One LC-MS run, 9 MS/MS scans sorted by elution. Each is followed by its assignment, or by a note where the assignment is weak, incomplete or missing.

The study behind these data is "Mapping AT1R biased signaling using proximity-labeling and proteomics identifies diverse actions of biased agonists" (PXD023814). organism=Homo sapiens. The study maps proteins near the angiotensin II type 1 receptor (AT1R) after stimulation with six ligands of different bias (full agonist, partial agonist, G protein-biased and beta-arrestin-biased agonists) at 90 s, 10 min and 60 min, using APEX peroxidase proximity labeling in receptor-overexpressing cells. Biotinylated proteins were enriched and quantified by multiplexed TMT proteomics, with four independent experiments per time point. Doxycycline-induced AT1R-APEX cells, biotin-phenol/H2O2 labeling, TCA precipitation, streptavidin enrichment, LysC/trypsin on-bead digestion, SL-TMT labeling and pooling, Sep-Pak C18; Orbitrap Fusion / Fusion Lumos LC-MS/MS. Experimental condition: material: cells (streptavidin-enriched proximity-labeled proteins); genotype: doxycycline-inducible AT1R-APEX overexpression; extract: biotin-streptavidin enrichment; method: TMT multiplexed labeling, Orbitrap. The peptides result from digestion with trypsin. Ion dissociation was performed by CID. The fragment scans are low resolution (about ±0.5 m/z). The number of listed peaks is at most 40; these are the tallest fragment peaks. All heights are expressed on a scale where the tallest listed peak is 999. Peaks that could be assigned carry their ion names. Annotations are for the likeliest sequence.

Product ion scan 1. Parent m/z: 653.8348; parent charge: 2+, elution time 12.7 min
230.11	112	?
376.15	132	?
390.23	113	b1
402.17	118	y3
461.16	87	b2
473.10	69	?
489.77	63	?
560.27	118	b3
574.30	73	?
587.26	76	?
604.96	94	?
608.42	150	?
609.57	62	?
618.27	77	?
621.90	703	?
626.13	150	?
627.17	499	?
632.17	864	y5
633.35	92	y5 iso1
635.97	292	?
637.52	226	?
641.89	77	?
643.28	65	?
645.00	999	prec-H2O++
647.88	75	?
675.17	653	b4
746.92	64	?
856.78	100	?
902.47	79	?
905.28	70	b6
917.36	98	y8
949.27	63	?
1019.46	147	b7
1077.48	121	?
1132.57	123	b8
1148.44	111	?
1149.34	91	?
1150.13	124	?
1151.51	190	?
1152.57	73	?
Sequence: [TMT6plex]-C[Carbamidomethyl]AVDTENIR [very high]
Precursor mass error: +0.0 ppm
Cleavages seen: 7 of 8
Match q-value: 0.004
Termini: one end was not made by the enzyme

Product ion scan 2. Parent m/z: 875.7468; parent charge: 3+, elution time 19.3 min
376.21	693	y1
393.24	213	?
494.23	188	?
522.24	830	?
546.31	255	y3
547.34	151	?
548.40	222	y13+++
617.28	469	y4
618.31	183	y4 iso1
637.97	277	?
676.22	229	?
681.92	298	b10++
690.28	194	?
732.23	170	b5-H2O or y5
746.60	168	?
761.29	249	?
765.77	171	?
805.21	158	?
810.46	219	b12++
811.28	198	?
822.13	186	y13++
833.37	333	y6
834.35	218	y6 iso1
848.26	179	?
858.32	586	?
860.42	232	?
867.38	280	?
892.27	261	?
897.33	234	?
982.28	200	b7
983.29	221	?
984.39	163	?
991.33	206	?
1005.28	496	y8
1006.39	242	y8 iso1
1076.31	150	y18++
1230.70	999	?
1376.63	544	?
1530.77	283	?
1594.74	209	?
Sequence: [TMT6plex]-DQGGYTMHQDQEGDTDAGLK[TMT6plex] with an M+1 precursor [moderate]; or [TMT6plex]-DQ[Deamidated]GGYTMHQDQEGDTDAGLK[TMT6plex] [very low]

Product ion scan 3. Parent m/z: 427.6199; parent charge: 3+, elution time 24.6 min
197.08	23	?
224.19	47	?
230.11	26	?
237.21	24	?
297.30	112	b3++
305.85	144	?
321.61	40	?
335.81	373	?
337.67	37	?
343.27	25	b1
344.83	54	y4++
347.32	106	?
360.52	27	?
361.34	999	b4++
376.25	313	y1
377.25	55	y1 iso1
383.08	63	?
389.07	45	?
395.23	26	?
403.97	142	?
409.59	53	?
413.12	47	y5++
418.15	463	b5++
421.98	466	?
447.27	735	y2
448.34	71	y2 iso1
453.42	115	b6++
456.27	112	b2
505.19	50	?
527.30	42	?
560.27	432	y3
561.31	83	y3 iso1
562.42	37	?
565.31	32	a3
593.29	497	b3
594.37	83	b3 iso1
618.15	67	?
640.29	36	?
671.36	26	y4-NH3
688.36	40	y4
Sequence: [TMT6plex]-IIHQLAK[TMT6plex] [high]; or [TMT6plex]-LLHQLAK[TMT6plex] [very low]
I/L variants: identical fragment masses.
Precursor mass error: -0.2 ppm
Cleavages seen: 6 of 6
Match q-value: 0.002
Termini: one end was not made by the enzyme

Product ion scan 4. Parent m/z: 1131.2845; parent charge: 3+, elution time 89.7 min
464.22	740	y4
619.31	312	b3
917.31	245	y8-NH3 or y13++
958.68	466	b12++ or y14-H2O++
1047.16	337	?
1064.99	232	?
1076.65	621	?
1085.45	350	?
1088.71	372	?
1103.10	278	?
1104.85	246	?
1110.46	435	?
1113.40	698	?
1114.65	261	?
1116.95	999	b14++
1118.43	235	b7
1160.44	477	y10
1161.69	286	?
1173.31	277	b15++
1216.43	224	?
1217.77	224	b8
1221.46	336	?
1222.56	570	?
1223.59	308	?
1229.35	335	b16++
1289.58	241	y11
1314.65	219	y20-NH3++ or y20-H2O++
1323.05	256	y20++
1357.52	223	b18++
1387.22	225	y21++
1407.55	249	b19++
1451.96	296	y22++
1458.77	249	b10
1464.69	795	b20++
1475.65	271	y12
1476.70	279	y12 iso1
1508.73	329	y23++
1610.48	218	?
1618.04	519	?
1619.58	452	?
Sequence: [TMT6plex]-FLEQQN[Deamidated]QVLQTK[TMT6plex]WELLQQVDTSTR [low]; or [TMT6plex]-FLEQQNQ[Deamidated]VLQTK[TMT6plex]WELLQQVDTSTR [very low]; or [TMT6plex]-FLEQQNQVLQ[Deamidated]TK[TMT6plex]WELLQQVDTSTR [very low]; or [TMT6plex]-FLEQQ[Deamidated]NQVLQTK[TMT6plex]WELLQQVDTSTR [very low]
The peaks do not settle the modification site.
Protein: Keratin, type II cytoskeletal 1 (KRT1, P04264)

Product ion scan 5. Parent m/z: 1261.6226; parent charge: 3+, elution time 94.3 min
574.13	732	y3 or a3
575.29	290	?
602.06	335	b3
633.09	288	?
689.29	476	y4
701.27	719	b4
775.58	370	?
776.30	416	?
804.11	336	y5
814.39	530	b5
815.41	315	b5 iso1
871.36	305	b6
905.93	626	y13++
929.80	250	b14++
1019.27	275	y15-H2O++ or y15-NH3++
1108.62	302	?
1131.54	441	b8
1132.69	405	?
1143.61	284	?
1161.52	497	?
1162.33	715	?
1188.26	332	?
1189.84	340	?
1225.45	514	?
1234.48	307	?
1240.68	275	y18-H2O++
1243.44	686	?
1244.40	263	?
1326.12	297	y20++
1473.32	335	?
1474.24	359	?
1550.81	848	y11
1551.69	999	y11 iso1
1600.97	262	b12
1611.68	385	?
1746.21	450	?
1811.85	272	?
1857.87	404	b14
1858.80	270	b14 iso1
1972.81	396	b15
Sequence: [TMT6plex]-LC[Carbamidomethyl]VVLGPYGPEWQEN[Deamidated]PYPFQC[Carbamidomethyl]TIDDPTK[TMT6plex] [low]; or [TMT6plex]-LC[Carbamidomethyl]VVLGPYGPEWQ[Deamidated]ENPYPFQC[Carbamidomethyl]TIDDPTK[TMT6plex] [very low]; or [TMT6plex]-LC[Carbamidomethyl]VVLGPYGPEWQENPYPFQC[Carbamidomethyl]TIDDPTK[TMT6plex] with an M+1 precursor [very low]

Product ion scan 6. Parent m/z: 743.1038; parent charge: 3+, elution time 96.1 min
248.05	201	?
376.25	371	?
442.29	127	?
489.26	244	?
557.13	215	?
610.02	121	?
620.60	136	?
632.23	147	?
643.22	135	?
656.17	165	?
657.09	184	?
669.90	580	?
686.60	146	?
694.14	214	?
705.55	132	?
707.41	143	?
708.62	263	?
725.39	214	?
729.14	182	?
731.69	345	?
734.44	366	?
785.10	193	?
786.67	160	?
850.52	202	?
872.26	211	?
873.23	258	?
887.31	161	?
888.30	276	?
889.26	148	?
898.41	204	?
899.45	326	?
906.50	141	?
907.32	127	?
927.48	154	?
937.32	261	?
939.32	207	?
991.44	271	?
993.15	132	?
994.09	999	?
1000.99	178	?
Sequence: none found

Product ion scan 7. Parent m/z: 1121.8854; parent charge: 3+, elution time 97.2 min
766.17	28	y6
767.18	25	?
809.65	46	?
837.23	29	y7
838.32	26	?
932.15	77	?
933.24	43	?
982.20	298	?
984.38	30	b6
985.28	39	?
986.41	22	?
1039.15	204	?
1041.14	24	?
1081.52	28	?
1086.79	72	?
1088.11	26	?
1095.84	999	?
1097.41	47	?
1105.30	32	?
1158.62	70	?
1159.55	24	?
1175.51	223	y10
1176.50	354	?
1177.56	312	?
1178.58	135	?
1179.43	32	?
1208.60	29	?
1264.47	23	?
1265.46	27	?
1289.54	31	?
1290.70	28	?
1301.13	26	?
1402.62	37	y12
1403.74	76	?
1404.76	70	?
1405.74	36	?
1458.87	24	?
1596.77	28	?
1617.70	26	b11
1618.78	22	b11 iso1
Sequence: [TMT6plex]-HLDYLIQC[Carbamidomethyl]TN[Deamidated]EMNVNIPQLADSLFER [very low]; or [TMT6plex]-HLDYLIQC[Carbamidomethyl]TNEMNVNIPQ[Deamidated]LADSLFER [very low]; or [TMT6plex]-HLDYLIQ[Deamidated]C[Carbamidomethyl]TNEMNVNIPQLADSLFER [very low]
The peaks do not settle the modification site.

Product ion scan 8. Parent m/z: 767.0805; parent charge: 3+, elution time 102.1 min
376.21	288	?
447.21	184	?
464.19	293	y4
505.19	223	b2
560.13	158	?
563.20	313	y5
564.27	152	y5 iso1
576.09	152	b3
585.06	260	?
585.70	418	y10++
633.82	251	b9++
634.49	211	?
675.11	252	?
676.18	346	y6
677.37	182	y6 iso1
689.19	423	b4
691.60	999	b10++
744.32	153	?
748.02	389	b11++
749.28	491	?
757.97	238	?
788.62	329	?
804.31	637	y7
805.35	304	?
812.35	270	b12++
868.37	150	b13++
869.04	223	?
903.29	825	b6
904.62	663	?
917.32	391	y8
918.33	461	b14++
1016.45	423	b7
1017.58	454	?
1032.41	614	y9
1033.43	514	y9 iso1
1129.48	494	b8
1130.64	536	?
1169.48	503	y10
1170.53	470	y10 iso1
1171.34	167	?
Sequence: [TMT6plex]-C[Carbamidomethyl]DAIVDLIHDIQIVSTTR with an M+1 precursor [moderate]; or [TMT6plex]-C[Carbamidomethyl]DAIVDLIHDIQ[Deamidated]IVSTTR [very low]
The 1 Da shift has two readings: isotope or deamidation.
Protein: Nuclear pore membrane glycoprotein 210 (NUP210, Q8TEM1)

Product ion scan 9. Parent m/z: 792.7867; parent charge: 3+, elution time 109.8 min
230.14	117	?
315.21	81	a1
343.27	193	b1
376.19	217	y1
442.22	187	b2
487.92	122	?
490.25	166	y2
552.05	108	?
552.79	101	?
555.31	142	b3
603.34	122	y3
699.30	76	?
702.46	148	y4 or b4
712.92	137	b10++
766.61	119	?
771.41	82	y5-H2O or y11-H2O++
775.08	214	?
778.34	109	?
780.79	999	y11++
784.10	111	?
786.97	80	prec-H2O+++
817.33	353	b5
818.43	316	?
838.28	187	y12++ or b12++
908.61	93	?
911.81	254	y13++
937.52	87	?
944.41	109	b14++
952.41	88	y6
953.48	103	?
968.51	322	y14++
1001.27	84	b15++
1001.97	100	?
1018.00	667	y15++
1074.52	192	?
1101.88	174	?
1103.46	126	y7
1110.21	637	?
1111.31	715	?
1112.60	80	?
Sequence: [TMT6plex]-IVLFDTLLEEYSVLNK[TMT6plex] with a sodium ion in place of a proton (+21.982 Da) (unlocalised) [high]
Protein: CAAX prenyl protease 1 homolog (ZMPSTE24, O75844)